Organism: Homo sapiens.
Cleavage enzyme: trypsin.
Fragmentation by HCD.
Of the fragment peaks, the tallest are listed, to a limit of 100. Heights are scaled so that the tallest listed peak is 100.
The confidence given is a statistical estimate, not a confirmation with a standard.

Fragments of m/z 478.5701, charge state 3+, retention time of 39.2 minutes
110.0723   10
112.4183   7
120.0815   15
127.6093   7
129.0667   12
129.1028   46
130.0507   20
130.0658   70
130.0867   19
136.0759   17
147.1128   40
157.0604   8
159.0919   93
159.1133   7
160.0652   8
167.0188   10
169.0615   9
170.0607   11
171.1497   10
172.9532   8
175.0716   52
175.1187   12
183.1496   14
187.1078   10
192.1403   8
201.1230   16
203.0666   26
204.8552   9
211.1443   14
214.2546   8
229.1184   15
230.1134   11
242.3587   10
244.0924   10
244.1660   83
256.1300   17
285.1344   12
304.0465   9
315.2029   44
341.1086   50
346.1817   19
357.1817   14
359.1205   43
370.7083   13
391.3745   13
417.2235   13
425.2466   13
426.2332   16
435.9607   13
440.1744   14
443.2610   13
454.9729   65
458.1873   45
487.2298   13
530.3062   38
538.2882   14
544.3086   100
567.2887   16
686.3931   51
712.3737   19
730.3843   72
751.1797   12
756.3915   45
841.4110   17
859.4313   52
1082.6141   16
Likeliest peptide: DSSSVVEWTQAPK [99%]
Modifications: none | Formula: C62H96N16O23 | Calculated monoisotopic mass: 1432.6834 Da | Precursor mass error: +3.5 ppm | Matched intensity: 53% | Precursor neutral mass: 1432.688 Da
Labelled peaks:
y(1): 147.1128
y(2): 244.1660
y(3): 315.2029
y(4): 443.2610
y(5): 544.3086
y(6): 730.3843
y(7): 859.4313
b(2): 203.0666
y(1)-H2O: 129.1028
y(1)-NH3: 130.0867
y(4)-NH3: 426.2332
y(6)-H2O: 712.3737
y(6)-NH3++: 357.1817
b(4)-H2O: 359.1205
b(5)-H2O: 458.1873
a(2): 175.0716
internal SV-CO: 159.1133
internal SV: 187.1078
internal VE-CO: 201.1230
internal VE: 229.1184
internal TQ: 230.1134
internal WTQA: 487.2298
Imm-W: 159.0919